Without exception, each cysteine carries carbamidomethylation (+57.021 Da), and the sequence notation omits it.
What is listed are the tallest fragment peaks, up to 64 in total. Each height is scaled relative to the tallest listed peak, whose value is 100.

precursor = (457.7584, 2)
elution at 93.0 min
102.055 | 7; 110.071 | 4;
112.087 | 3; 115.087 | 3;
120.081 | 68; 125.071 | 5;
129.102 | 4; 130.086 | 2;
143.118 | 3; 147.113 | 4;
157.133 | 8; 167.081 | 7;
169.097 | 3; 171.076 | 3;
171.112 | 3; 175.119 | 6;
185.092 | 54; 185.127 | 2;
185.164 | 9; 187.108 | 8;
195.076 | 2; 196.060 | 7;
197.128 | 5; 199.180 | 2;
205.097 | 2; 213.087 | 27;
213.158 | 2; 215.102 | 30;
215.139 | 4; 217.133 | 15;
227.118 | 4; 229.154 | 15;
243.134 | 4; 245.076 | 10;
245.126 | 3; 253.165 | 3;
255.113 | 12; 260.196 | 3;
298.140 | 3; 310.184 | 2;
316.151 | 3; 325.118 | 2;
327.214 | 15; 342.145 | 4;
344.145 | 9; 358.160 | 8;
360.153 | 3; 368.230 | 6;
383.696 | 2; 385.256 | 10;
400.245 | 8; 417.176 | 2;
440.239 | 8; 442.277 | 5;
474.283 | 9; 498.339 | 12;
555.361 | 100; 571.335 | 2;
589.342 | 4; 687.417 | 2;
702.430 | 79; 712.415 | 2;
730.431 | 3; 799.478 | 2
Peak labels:
- 229.154: y2
- 385.256: y3
- 498.339: y4
- 555.361: y5
- 702.430: y6
- 799.478: y7
- 400.245: y7++
- 213.087: b2
- 360.153: b3
- 417.176: b4
- 368.230: y3-NH3
- 195.076: b2-H2O
- 342.145: b3-H2O
- 383.696: b7-NH3++
- 185.092: a2
- 143.118: internal-GI-CO
- 171.112: internal-GI
- 205.097: internal-FG
- 217.133: internal-PF-CO
- 245.126: internal-PF
- 327.214: internal-GIR
- 474.283: internal-FGIR
- 571.335: internal-PFGIR
- 112.087: immonium R-NH3
- 120.081: immonium F
Best candidate: DPFGIRPL (99%)
Formula: C43H67N11O11
Monoisotopic mass: 913.5022 Da
Mass error: +0.1 ppm
Matched intensity: 68%
Bond coverage: 6 of 7
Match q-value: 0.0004
From protein: Amidophosphoribosyltransferase (purF, Q1LKI9)
Protein positions: 185-192
Specificity: one end was not made by the enzyme

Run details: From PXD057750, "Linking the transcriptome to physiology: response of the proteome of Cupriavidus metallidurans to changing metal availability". Origin (species): Cupriavidus metallidurans CH34. The sample: medium: Tris-buffered mineral salt medium with sodium gluconate. Protease used: trypsin. Fragment spectra were generated by HCD and measured on Orbitrap Exploris 480.